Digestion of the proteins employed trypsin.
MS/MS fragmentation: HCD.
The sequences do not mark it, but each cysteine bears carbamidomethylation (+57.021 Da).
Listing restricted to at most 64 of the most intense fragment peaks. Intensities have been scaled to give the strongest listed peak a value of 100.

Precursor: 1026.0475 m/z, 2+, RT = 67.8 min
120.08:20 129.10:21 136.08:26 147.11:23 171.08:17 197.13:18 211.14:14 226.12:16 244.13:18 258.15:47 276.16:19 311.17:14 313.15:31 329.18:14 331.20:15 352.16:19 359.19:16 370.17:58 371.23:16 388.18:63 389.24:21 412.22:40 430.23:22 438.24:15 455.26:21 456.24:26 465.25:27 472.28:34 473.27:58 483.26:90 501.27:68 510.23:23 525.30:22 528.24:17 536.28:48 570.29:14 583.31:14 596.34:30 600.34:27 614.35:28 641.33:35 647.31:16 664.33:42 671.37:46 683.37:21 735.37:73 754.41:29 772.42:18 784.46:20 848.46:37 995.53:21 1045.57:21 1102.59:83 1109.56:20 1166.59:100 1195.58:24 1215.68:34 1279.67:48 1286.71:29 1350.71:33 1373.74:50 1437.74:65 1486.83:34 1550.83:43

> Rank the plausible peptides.
AATSGILSALGNFLAQM[Oxidation]IEK
ID confidence: very high

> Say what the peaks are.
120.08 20 imm. F
129.10 21 y1-H2O
136.08 26 ?
147.11 23 y1
171.08 17 ?
197.13 18 ?
211.14 14 ?
226.12 16 b3-H2O
244.13 18 b3
258.15 47 y2-H2O
276.16 19 y2
311.17 14 ?
313.15 31 b4-H2O
329.18 14 int. SALG
331.20 15 ?
352.16 19 ?
359.19 16 int. TSGI
370.17 58 b5-H2O
371.23 16 y3-H2O
388.18 63 b5
389.24 21 y3
412.22 40 ?
430.23 22 ?
438.24 15 ?
455.26 21 ?
456.24 26 ?
465.25 27 ?
472.28 34 y4-CH4SO
473.27 58 a6
483.26 90 b6-H2O
501.27 68 b6
510.23 23 ?
525.30 22 ?
528.24 17 ?
536.28 48 y4
570.29 14 ?
583.31 14 ?
596.34 30 b7-H2O
600.34 27 y5-CH4SO
614.35 28 b7
641.33 35 ?
647.31 16 y5-NH3
664.33 42 y5
671.37 46 y6-CH4SO
683.37 21 b8-H2O
735.37 73 y6
754.41 29 b9-H2O
772.42 18 b9
784.46 20 y7-CH4SO
848.46 37 y7
995.53 21 y8
1045.57 21 y9-CH4SO
1102.59 83 y10-CH4SO
1109.56 20 y9
1166.59 100 y10
1195.58 24 ?
1215.68 34 y11-CH4SO
1279.67 48 y11
1286.71 29 y12-CH4SO
1350.71 33 y12
1373.74 50 y13-CH4SO
1437.74 65 y13
1486.83 34 y14-CH4SO
1550.83 43 y14

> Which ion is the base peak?
The peak at m/z 1166.59 is the ion y10, which here means the last 10 residues (GNFLAQMIEK), charge 1+.

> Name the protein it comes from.
Peroxisomal membrane protein 2 (PXMP2, Q9NR77, Homo sapiens), residues 38 to 57.

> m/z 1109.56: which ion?
The peak at m/z 1109.56 is assigned to y9, which represents the last 9 residues (NFLAQMIEK), charge 1+.